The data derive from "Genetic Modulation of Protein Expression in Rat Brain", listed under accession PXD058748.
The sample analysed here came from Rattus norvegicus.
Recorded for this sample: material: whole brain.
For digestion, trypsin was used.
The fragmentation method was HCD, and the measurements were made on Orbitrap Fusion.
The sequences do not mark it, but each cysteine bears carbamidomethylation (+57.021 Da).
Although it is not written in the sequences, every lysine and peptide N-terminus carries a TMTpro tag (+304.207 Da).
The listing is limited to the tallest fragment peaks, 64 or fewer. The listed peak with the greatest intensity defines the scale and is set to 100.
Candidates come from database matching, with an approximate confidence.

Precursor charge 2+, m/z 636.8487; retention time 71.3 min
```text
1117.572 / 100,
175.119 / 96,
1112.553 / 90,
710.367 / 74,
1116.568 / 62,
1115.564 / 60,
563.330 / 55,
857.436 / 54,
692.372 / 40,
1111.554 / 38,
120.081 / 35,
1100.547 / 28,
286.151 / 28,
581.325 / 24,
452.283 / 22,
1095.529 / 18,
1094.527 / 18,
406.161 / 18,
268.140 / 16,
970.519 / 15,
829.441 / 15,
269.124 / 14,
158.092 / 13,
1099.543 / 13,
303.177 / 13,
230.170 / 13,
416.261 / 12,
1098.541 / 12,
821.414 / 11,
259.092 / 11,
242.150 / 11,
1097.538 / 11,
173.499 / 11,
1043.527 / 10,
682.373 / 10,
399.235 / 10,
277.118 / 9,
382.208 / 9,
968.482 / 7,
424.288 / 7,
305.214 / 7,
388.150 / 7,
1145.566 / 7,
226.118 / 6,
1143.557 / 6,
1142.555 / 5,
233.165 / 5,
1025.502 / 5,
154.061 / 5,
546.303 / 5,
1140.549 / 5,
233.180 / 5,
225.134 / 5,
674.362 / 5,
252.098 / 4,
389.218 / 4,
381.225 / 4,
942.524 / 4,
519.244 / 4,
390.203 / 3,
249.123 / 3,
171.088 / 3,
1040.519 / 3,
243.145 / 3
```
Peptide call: FEEFLQR
Certainty: 0.99
Chemical formula: C53[13C]7H90N12[15N]2O16 | Calculated mass: 1271.6835 Da | Error: -0.5 ppm | Share of listed intensity explained: 51% | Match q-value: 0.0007 | From protein: 2-oxoglutarate dehydrogenase complex component E1 (Ogdh, Q5XI78) | Position in protein: 264-270 | Neutral mass: 1271.683 Da
Peak assignments: 175.12: y1, 710.37: b3, 563.33: y4, 857.44: b4, 692.37: y5, 120.08: imm. F, 286.15: y2-NH3, 581.33: b2, 452.28: b1, 406.16: internal EEF, 970.52: b5, 829.44: a4, 158.09: y1-NH3, 303.18: y2, 416.26: y3, 821.41: y6, 259.09: internal EE, 242.15: internal LQ, 682.37: a3, 399.24: y3-NH3, 277.12: internal EF, 424.29: a1, 305.21: whole tag, 388.15: internal EEF-H2O, 546.30: y4-NH3, 674.36: y5-H2O, 389.22: internal FLQ, 942.52: a5, 519.24: internal EEFL, 390.20: internal EFL, 249.12: internal EF-CO